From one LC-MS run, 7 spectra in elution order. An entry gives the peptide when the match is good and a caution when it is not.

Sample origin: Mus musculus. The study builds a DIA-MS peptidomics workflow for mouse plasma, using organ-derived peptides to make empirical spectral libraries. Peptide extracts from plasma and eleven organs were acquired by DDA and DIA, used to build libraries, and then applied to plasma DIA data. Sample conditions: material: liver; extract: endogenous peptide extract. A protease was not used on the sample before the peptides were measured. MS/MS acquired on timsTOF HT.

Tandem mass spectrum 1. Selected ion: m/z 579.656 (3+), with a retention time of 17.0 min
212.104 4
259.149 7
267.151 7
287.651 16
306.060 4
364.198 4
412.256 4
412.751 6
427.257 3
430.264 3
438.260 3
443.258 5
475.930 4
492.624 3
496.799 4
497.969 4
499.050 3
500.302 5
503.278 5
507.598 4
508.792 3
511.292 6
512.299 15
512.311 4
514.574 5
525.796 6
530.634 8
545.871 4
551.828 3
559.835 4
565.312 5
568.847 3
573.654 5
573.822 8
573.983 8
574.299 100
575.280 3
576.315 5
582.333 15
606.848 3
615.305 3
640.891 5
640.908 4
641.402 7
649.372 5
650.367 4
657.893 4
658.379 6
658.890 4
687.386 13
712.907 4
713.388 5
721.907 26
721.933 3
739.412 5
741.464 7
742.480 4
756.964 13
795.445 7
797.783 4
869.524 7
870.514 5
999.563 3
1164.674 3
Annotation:
574.299	y5+
287.651	y5++
687.386	y6+
565.312	y10++
721.907	y13++
795.445	y14++
530.634	y14+++
525.796	b9++
582.333	b10++
649.372	y12-NH3++
712.907	y13-H2O++
713.388	y13-NH3++
573.822	b10-NH3++
267.151	a2+
573.654	p-H2O+++
573.983	p-NH3+++
212.104	internal-PN
Call: FFQGKKNSLLPNSRT (0.90)
Monoisotopic mass: 1735.9370 Da
Order not shown by the fragments: Q3-K5, K6-L9, P11-T15

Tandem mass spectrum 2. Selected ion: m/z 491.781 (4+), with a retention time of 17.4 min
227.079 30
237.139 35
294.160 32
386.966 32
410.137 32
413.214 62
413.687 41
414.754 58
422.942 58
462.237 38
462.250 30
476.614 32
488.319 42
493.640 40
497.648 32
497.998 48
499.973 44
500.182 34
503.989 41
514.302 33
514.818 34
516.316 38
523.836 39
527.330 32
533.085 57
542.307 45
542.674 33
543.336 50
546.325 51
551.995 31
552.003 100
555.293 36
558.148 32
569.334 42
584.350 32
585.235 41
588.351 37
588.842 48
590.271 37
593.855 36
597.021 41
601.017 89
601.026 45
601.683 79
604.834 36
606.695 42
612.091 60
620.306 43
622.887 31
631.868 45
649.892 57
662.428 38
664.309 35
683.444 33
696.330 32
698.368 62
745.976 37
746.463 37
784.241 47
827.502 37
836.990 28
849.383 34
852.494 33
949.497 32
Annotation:
588.351	y10++
631.868	y11++
852.494	y15++
601.017	y16+++
476.614	b13+++
514.302	b14+++
827.502	b15++
551.995	b15+++
Call: YPANKKSPSGKLRLLYE (0.90)
Monoisotopic mass: 1963.0891 Da
Order not shown by the fragments: A3-K6, P8-R13, Y16-E17

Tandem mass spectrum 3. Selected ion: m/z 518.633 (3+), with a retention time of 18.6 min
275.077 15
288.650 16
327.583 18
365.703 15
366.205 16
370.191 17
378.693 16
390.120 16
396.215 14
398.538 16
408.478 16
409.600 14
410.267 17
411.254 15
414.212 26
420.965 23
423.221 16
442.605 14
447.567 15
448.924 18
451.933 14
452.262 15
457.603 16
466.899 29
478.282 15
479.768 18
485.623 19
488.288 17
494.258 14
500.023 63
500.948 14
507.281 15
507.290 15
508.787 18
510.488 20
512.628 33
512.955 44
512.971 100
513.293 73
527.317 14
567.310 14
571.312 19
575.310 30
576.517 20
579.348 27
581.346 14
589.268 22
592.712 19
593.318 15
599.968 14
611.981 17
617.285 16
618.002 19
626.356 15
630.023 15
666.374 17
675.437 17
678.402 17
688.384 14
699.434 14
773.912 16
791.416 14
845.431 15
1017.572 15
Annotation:
579.348	y5+
593.318	b5+
791.416	b7+
396.215	b7++
575.310	b5-H2O+
288.650	b5-NH3++
845.431	b8-NH3+
423.221	b8-NH3++
479.768	b9-NH3++
512.628	p-H2O+++
512.955	p-NH3+++
513.293	p-NH3+++ 13C
Call: QAKHQPTAIIAKTF (0.60) / something unlisted (0.40)

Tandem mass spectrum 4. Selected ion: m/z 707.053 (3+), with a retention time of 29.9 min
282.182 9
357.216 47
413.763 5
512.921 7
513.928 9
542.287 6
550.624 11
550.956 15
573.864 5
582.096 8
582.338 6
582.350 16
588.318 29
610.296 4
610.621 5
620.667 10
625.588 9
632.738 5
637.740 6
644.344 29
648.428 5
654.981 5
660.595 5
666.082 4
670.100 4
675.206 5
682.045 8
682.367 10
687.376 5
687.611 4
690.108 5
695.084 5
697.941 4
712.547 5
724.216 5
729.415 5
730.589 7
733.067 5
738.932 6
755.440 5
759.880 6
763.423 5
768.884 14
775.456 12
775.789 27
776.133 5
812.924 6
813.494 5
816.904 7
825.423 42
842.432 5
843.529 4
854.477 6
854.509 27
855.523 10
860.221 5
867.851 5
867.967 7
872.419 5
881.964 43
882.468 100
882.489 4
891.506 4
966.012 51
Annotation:
357.216	y4+
755.440	y14++
610.296	b5+
872.419	b7+
768.884	b13++
825.423	b14++
881.964	b15++
966.012	b17++
759.880	b13-H2O++
816.904	b14-NH3++
282.182	internal-IPA
Call: (ac)-SSKQHYVKLNDGHLIPALG (0.90)
Monoisotopic mass: 2118.1222 Da
Order not shown by the fragments: S1-H5, Y6-V7, K8-H13, P16-A17, L18-G19

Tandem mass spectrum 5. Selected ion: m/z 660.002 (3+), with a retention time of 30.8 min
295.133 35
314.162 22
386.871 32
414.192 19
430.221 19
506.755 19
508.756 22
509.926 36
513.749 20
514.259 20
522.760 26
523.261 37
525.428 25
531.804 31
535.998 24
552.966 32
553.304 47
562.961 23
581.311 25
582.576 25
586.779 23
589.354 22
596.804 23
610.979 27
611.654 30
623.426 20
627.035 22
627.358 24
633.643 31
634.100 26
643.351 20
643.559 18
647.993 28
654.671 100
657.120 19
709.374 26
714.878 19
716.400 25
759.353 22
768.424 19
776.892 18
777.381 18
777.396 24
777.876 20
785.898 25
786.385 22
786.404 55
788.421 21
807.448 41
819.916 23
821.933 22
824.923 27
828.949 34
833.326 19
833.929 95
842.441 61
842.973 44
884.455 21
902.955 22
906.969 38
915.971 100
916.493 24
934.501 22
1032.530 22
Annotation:
295.133	y2+
934.501	y7+
514.259	b4+
522.760	b9++
586.779	b10++
785.898	b13++
842.441	b14++
915.971	b15++
788.421	y6-H2O+
916.493	y7-H2O+
523.261	y8-NH3++
513.749	b9-H2O++
776.892	b13-H2O++
777.381	b13-NH3++
833.929	b14-NH3++
906.969	b15-H2O++
777.396	b13-H2O++ 13C
777.876	b13-NH3++ 13C
Call: QQKEATTEQQLRELFE (0.90)
Monoisotopic mass: 1976.9803 Da
Order not shown by the fragments: Q1-E4, A5-Q9, L11-E13

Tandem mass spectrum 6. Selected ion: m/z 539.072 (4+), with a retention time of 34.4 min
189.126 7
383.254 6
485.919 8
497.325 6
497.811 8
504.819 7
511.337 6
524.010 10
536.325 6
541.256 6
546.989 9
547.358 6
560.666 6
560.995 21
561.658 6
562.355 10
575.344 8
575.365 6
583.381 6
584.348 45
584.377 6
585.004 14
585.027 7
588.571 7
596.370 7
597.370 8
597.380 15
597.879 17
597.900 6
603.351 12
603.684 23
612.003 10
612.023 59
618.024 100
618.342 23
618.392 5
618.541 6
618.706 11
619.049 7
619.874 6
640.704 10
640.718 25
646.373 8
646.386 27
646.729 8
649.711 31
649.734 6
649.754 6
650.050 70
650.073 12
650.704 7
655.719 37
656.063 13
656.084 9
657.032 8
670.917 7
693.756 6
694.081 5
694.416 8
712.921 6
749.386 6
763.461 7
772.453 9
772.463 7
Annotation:
189.126	y2+
561.658	y16+++
497.325	b9++
597.380	b11++
670.917	b12++
560.666	b15+++
584.348	b16+++
618.024	b17+++
655.719	b18+++
712.921	b13-NH3++
763.461	b14-NH3++
597.879	b11++ 13C
Call: SRARKLPIATVFTTHATLLG (0.90)
Monoisotopic mass: 2152.2481 Da
Order not shown by the fragments: S1-R4, K5-A9, T10-V11, T13-H15, L19-G20

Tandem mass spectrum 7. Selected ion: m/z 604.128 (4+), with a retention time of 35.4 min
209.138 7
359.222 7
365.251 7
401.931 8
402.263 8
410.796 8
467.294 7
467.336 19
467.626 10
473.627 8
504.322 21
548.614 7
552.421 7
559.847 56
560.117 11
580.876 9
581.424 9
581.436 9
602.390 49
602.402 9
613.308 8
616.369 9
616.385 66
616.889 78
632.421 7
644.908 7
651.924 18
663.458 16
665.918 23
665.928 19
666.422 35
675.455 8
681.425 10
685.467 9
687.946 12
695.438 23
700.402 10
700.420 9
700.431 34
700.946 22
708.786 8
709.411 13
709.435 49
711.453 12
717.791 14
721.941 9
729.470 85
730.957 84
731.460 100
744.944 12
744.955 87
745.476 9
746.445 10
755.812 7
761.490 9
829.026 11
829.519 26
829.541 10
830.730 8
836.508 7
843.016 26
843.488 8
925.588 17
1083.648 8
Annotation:
504.322	y4+
632.421	y5+
729.470	y6+
925.588	y8+
1083.648	y10+
559.847	b11++
616.385	b12++
665.918	b13++
709.435	b14++
744.955	b15++
843.016	b17++
717.791	b21+++
700.431	b14-H2O++
467.336	internal-PKKL
663.458	internal-PVPKKL
616.889	b12++ 13C
666.422	b13++ 13C
Call: VRLIPAPRGTGIVSAPVPKKLLM (0.90)
Monoisotopic mass: 2412.4767 Da
Order not shown by the fragments: V1-G11, P16-V17, K20-L21, L22-M23